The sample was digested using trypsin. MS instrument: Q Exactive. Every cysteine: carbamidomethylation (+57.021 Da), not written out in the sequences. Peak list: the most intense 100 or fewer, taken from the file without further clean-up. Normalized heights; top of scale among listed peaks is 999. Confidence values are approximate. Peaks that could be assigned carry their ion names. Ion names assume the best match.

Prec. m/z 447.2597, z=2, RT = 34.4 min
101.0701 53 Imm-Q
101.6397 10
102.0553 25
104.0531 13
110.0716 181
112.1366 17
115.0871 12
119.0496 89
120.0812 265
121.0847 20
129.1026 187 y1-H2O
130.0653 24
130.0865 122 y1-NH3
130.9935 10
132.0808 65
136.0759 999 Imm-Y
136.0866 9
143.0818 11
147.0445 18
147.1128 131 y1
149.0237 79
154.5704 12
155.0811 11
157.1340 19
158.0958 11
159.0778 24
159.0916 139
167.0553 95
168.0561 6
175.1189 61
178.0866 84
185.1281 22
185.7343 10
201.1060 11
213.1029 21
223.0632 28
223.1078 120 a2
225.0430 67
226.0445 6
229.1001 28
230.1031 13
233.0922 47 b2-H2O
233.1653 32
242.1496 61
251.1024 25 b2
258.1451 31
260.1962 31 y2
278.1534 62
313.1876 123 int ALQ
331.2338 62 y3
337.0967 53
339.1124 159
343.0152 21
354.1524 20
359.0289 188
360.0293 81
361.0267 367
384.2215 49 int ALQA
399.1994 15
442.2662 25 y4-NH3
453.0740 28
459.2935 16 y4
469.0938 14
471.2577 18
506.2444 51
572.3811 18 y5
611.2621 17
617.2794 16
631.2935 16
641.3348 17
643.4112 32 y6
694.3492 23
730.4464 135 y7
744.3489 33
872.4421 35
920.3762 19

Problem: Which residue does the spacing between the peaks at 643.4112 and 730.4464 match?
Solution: The gap comes to 87.0352. The residue that fits is serine (S), residue mass 87.0320.

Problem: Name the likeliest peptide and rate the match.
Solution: YSALQALK [99%]